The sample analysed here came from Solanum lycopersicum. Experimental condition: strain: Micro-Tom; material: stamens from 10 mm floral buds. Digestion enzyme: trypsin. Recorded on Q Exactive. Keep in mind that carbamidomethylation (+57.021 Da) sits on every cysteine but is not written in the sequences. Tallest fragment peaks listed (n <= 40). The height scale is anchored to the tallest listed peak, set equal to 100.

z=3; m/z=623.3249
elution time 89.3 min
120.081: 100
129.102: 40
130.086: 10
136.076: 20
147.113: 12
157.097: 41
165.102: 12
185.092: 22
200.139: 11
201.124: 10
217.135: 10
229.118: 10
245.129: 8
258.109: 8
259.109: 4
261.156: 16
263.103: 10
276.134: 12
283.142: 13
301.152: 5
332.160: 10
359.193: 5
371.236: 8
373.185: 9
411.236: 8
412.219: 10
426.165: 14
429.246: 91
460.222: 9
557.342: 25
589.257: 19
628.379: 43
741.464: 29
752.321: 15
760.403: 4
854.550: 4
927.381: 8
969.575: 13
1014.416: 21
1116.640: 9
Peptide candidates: {"SPFQEYFDILAKPANK": 0.99}
Formula: C88H130N20O25 | Calculated mass: 1866.9516 Da | Precursor error: +0.7 ppm | Intensity explained: 95% | Bond coverage: 13 of 15 | Precursor neutral mass: 1866.953 Da | Residues whose order the peaks leave open: S1-P2, P13-A14
Peak annotations: 120.081: imm. F, 129.102: y_1-H2O+, 130.086: y_1-NH3+, 136.076: imm. Y, 147.113: y_1+, 157.097: a_2+, 185.092: b_2+, 200.139: int(AK), 201.124: int(DI-CO), 217.135: int(PF-CO), 229.118: int(DI), 245.129: int(PF), 258.109: int(QE), 261.156: y_2+, 263.103: int(FD), 276.134: int(FQ), 283.142: int(PAN), 332.160: b_3+, 371.236: y_7++, 373.185: int(PFQ), 411.236: y_4-H2O+, 412.219: y_4-NH3+, 426.165: int(YFD), 429.246: y_4+, 460.222: b_4+, 557.342: y_5+, 589.257: b_5+, 628.379: y_6+, 741.464: y_7+, 752.321: b_6+, 760.403: y_13-NH3++, 854.550: y_8+, 969.575: y_9+, 1014.416: b_8+, 1116.640: y_10+